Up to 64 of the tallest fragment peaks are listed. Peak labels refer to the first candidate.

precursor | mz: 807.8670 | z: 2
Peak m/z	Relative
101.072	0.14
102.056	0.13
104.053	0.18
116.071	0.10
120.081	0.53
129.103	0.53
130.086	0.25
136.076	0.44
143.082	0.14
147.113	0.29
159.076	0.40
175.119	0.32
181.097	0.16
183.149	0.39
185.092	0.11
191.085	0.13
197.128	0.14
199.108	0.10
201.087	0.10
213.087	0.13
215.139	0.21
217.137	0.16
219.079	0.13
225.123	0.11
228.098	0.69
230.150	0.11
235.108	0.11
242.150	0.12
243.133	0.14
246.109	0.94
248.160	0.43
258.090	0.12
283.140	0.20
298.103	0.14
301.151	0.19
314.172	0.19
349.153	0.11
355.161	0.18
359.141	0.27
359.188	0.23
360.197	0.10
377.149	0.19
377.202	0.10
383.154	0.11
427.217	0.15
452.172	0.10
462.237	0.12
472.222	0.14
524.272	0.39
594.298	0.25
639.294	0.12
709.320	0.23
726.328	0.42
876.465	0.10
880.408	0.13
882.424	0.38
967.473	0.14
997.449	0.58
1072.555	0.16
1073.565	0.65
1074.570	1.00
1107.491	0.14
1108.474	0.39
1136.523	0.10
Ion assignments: y1 +K at 147.113 | y2 +T at 248.160 | y3 +E at 377.202 | y4 +F at 524.272 | y5 +D at 639.294 | y6 +S at 726.328 | y8 +GV at 882.424 | y9 +N[+0.9840] at 997.449 | b2 +TG at 159.076 | b3 +S at 246.109 | b4 +M at 377.149 | y1-H2O at 129.103 | y1-NH3 at 130.086 | y2-H2O at 230.150 | y3-H2O at 359.188 | y10-H2O at 1107.491 | y10-NH3 at 1108.474 | b3-H2O at 228.098 | b4-H2O at 359.141 | b5-H2O at 472.222 | a4 at 349.153 | int. SM-CO at 191.085 | int. SM at 219.079 | int. LQ at 242.150 | Imm-Q at 101.072 | Imm-E at 102.056 | Imm-M at 104.053 | Imm-F at 120.081
Proposed peptide: TGSMLQN[+0.9840]GVSDFETK
Reliability: 99%
Monoisotopic mass: 1613.7243 Da
Bonds covered: 11 of 14
Source protein: Spermatogenesis-associated serine-rich protein 2 (SPATS2, Q86XZ4)
Protein's organism: Homo sapiens

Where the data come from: This one is from Homo sapiens. Experimental condition: material: fibroblast cells; treatment: interleukin 1-beta; extract: nuclear protein fraction; method: data-dependent LC-MS/MS, Q Exactive, label-free. Digested with trypsin. Peptides were fragmented with HCD.